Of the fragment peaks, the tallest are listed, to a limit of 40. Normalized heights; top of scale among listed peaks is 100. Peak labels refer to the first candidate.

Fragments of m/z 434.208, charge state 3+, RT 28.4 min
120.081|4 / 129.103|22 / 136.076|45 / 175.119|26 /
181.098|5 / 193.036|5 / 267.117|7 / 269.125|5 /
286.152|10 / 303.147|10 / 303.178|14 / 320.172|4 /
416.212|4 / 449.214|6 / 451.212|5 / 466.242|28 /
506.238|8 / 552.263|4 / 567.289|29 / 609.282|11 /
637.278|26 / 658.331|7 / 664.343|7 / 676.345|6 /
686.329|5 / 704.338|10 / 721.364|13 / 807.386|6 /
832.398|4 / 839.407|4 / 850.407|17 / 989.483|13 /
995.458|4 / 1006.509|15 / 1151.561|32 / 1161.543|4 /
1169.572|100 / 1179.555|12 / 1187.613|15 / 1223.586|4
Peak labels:
- y1 +R, 175.119
- y2 +Q, 303.178
- y3 +Y, 466.242
- y4 +T, 567.289
- y5 +P, 664.343
- y6 +G, 721.364
- y7 +E, 850.407
- y8 +R, 1006.509
- y9 +Y, 1169.572
- b3 +MYR, 451.212
- b5 +EG, 637.278
- y2-NH3, 286.152
- y3-NH3, 449.214
- y6-NH3, 704.338
- y7-H2O, 832.398
- y8-NH3, 989.483
- y9-H2O, 1151.561
- a2, 267.117
- a5, 609.282
- internal YR, 320.172
- internal YREG, 506.238
- imm Y, 136.076
Hits:
1. MYREGPTYQR (99%)
Molecular formula: C56H85N17O17S | Matched intensity: 77% | Precursor neutral mass: 1299.602 Da | Order not fixed by the main ion series: none

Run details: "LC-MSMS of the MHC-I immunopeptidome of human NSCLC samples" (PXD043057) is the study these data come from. The sample derives from Homo sapiens. The sample: material: lung tumor tissue; clinical group: non-small cell lung carcinoma; extract: MHC class I immunoprecipitation (W6/32), eluted peptides. Digestion protocol: none (no protease). Acquisition instrument: orbitrap.